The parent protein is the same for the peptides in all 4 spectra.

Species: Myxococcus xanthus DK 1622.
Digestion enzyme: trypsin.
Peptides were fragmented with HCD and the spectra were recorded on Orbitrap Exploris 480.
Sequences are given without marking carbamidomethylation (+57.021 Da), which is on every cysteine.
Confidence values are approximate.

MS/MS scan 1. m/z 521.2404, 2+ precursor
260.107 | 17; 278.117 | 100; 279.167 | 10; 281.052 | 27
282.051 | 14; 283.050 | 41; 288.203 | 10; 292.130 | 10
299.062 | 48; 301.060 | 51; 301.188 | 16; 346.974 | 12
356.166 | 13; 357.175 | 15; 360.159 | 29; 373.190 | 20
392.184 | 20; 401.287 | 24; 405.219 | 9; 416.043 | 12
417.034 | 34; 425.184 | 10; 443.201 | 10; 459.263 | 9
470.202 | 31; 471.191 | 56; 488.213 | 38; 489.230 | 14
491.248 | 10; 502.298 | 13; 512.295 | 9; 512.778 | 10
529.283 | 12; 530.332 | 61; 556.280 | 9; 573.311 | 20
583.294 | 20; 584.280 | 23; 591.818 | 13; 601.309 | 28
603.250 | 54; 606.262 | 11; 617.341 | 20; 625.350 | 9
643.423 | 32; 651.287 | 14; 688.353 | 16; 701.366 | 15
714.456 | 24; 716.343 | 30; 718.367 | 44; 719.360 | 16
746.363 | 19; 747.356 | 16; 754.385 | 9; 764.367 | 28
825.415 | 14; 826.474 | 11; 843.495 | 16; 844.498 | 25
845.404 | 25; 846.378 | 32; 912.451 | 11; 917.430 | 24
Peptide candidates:
1. QMLDLYVC, probability 95%
Labelled peaks: 260.107 = b2+ | 278.117 = y2+ | 356.166 = b3-NH3+ | 360.159 = internal MLD | 373.190 = b3+ | 392.184 = internal DLY | 471.191 = b4-NH3+ | 488.213 = b4+ | 491.248 = internal DLYV | 573.311 = a5+ | 583.294 = b5-H2O+ | 584.280 = b5-NH3+ | 601.309 = b5+ | 651.287 = y5-H2O+ | 746.363 = b6-H2O+ | 764.367 = b6+

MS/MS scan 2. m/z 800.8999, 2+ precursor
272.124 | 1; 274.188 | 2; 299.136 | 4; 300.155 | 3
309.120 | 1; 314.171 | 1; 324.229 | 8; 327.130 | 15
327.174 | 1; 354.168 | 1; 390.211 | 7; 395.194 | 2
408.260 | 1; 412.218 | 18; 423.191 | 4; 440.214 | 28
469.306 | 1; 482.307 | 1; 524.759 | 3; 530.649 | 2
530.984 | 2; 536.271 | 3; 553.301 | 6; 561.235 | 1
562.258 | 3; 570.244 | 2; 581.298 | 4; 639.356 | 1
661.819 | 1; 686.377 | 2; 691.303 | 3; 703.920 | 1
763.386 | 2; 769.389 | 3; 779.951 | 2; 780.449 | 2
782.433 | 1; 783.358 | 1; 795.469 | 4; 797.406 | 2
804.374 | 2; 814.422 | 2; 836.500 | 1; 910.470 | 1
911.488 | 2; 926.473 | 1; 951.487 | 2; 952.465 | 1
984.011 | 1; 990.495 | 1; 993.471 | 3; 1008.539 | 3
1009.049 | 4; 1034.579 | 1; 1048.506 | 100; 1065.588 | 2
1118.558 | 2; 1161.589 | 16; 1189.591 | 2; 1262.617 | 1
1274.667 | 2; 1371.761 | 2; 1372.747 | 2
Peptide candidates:
1. DNPIIPFIEGDGTGR, probability 99%
Labelled peaks: 299.136 = a3+ | 300.155 = internal IEG | 309.120 = b3-H2O+ | 324.229 = internal PII | 327.130 = b3+ | 390.211 = y4+ | 412.218 = a4+ | 423.191 = b4-NH3+ | 440.214 = b4+ | 524.759 = y10++ | 536.271 = b5-NH3+ | 553.301 = b5+ | 562.258 = y6+ | 581.298 = y11++ | 686.377 = y13++ | 691.303 = y7+ | 797.406 = b7+ | 804.374 = y8+ | 1048.506 = y10+ | 1161.589 = y11+ | 1274.667 = y12+

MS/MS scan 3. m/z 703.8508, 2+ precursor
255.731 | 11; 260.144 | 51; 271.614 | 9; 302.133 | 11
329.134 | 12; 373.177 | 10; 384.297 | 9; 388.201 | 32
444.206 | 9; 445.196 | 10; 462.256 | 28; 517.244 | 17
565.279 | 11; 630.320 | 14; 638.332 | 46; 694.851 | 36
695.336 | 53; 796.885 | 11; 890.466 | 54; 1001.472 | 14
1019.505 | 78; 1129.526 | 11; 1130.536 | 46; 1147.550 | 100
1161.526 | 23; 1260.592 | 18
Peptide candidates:
1. MKQEGQSGVSEVK, probability 99%
Labelled peaks: 260.144 = b2+ | 388.201 = b3+ | 462.256 = y4+ | 517.244 = b4+ | 565.279 = y11-H2O++ | 638.332 = y12++ | 694.851 = precursor-H2O++ | 695.336 = precursor-NH3++ | 890.466 = y9+ | 1019.505 = y10+ | 1130.536 = y11-NH3+ | 1147.550 = y11+ | 1161.526 = b11+ | 1260.592 = b12+

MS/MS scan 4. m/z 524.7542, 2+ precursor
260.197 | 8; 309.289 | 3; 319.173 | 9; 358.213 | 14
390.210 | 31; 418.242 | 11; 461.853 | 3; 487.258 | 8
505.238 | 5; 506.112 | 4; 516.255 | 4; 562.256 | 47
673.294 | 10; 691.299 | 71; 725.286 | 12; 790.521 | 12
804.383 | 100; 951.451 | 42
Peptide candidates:
1. PFIEGDGTGR, probability 99%
Labelled peaks: 358.213 = b3+ | 390.210 = y4+ | 487.258 = b4+ | 505.238 = y5+ | 562.256 = y6+ | 673.294 = y7-H2O+ | 691.299 = y7+ | 804.383 = y8+ | 951.451 = y9+

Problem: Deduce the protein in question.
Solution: Isocitrate dehydrogenase [NADP] (icd, Q1D6J3).

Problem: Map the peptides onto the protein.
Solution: DNPIIPFIEGDGTGR (21-35), PFIEGDGTGR (26-35), QMLDLYVC (114-121), MKQEGQSGVSEVK (408-420).

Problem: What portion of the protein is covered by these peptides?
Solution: 36 of 432 residues, which is 8%.